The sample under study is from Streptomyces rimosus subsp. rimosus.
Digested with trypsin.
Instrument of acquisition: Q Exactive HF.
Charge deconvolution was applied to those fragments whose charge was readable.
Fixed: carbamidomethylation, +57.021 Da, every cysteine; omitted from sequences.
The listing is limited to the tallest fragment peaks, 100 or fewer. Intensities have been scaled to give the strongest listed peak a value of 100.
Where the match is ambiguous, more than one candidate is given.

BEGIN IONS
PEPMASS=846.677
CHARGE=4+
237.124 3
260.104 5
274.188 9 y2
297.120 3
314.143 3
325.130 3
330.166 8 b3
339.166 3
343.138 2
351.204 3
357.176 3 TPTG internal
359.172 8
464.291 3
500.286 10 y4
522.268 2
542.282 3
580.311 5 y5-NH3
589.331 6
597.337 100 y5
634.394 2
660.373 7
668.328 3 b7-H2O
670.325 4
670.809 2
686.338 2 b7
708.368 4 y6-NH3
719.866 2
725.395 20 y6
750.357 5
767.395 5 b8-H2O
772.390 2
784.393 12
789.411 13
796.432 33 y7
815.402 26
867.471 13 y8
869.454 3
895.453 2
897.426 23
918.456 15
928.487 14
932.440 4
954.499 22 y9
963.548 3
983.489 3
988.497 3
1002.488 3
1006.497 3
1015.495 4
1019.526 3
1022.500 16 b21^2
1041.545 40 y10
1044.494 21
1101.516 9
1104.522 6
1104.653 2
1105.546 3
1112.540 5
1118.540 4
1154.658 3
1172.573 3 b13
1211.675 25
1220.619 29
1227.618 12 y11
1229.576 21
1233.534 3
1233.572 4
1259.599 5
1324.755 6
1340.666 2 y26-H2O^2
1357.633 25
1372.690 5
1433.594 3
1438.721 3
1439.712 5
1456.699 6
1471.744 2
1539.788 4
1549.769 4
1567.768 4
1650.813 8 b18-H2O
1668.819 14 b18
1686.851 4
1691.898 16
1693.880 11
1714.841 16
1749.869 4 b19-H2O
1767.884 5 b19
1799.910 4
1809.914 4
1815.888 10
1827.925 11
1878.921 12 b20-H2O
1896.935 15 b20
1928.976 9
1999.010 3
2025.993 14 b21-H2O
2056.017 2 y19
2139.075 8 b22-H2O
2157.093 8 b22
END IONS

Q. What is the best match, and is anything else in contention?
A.
* VETPTGTVSGATARPDGAVEFLWSSAAQPPEVR (confidence 0.98)

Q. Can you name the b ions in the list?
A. b3, b7, b13, b18, b19, b20, b21 and b22.

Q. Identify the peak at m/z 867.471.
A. At m/z 867.471: y8, corresponding to the last 8 residues (AAQPPEVR), charge 1+.